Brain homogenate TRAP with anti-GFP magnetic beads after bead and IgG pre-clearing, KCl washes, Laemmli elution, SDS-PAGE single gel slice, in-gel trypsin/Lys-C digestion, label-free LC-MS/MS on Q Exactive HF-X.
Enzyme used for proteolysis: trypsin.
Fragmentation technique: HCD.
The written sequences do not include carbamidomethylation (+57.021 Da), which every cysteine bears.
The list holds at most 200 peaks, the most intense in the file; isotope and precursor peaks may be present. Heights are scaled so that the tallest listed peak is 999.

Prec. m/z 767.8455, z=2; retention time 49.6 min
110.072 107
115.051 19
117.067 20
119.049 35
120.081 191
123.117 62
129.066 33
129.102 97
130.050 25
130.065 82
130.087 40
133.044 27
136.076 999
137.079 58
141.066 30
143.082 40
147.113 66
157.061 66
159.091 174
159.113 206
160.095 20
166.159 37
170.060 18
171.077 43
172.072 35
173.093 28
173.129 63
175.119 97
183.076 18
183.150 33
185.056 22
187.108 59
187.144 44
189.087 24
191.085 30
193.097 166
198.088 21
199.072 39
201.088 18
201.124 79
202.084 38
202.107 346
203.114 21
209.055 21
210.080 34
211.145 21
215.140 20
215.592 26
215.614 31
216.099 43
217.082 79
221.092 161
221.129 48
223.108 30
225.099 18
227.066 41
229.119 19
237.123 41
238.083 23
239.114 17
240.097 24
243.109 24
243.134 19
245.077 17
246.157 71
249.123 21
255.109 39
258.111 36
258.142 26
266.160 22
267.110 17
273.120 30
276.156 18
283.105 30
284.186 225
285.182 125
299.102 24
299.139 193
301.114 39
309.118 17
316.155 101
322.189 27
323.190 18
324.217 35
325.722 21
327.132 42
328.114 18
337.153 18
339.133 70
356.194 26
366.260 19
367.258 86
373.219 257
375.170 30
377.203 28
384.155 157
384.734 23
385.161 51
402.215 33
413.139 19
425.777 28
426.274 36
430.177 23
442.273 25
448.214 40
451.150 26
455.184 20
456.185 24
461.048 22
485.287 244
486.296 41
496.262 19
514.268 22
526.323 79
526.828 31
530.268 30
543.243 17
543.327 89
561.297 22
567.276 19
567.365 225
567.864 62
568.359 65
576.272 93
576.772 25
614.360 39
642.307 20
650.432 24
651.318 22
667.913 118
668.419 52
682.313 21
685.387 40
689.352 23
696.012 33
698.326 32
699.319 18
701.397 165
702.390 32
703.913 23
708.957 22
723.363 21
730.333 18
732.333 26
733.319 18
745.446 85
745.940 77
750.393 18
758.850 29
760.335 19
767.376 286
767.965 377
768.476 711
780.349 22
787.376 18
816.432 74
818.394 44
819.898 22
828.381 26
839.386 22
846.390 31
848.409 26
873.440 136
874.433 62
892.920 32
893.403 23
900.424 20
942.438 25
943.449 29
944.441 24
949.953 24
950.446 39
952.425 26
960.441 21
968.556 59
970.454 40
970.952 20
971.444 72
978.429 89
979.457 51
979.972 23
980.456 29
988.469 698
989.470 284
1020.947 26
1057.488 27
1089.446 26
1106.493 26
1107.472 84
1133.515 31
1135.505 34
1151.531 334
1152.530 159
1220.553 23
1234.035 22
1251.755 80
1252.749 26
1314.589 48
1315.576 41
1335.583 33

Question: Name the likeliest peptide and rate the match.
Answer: GYYYN[+0.9840]GDSAGLPTR (99%)

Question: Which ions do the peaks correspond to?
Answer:
175.119 → y1 +R
373.219 → y3 +PT
486.296 → y4 +L
543.327 → y5 +G
614.360 → y6 +A
701.397 → y7 +S
816.432 → y8 +D
873.440 → y9 +G
988.469 → y10 +N[+0.9840]
1151.531 → y11 +Y
576.272 → y11²⁺
1314.589 → y12 +Y
221.092 → b2 +GY
384.155 → b3 +Y
356.194 → y3-NH3
970.454 → y10-H2O
971.444 → y10-NH3
1133.515 → y11-H2O
730.333 → y13-H2O²⁺
193.097 → a2
129.066 → int. AG
183.150 → int. LP-CO
198.088 → int. SAG-H2O
211.145 → int. LP
216.099 → int. SAG
299.139 → int. YY-CO
327.132 → int. YY
136.076 → Y immonium
137.079 → Y immonium+i
385.161 → b3+i
576.772 → y11²⁺+i
989.470 → y10+i
1152.530 → y11+i

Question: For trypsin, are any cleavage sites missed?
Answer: No site was missed.

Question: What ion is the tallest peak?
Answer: The identity of the m/z 136.076 peak is Y immonium: the immonium ion of tyrosine.

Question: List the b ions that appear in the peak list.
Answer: b2 and b3.